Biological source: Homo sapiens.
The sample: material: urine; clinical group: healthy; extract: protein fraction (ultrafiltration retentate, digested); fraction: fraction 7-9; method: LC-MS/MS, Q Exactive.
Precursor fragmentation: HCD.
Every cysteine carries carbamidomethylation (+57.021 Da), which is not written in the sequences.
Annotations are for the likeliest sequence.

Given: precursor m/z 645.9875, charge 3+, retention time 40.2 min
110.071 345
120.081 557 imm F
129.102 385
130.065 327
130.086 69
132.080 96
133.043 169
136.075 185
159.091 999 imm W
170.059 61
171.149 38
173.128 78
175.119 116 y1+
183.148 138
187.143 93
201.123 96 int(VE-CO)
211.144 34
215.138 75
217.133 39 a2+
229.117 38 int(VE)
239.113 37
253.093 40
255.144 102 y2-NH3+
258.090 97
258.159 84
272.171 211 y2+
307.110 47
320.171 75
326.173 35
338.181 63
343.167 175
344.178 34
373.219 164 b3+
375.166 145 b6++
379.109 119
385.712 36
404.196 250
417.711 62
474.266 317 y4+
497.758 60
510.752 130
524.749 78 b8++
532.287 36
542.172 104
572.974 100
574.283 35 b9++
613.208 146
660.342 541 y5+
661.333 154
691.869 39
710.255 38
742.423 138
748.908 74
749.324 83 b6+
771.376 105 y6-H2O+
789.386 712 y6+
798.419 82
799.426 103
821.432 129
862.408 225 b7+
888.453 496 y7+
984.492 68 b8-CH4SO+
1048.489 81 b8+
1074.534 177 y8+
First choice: FPKDNM(+15.99)LWVEWTTPR (0.99)
Chemical formula: C90H130N22O24S | Calculated mass: 1934.9349 Da | Bonds covered: 9 of 14 | Protein's organism: Homo sapiens | Measured neutral mass: 1934.941 Da | Residues whose order the peaks leave open: F1-K3, D4-M6